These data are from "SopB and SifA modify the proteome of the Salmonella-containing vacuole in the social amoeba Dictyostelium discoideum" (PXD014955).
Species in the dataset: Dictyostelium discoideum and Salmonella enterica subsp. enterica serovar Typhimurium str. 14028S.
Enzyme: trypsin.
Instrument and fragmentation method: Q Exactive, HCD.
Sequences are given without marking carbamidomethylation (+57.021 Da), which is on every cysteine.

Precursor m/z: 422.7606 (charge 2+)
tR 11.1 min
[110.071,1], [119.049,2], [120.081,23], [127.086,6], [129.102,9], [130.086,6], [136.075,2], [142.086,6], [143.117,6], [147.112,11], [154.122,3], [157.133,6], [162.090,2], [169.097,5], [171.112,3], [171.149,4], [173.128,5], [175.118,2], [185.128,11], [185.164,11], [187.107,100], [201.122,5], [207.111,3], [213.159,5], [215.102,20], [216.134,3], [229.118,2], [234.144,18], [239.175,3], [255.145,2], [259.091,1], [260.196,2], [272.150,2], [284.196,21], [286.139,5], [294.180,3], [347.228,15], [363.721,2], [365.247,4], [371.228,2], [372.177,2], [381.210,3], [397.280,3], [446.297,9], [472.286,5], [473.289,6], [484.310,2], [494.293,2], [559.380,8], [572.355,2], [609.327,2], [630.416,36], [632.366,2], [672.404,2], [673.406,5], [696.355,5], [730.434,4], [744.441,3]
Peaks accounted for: 147.112 y1; 234.144 y2; 347.228 y3; 446.297 y4; 559.380 y5; 630.416 y6; 365.247 y7^2; 215.102 b2; 286.139 b3; 129.102 y1-18; 130.086 y1-17; 216.134 y2-18; 381.210 b4-18; 187.107 a2; 143.117 int. VA-28; 157.133 int. AL-28; 171.112 int. VA; 173.128 int. IS-28; 185.128 int. AL; 185.164 int. LV-28; 201.122 int. IS; 213.159 int. LV; 284.196 int. VAL; 397.280 int. ALVI
ID: DVALVISK [very strong, 99%]
Theoretical neutral mass: 843.5066 Da; Error: +0.1 ppm; Intensity explained: 73%; Bonds covered: 7 of 7; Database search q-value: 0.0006; Species: Dictyostelium discoideum; Precursor neutral mass: 843.507 Da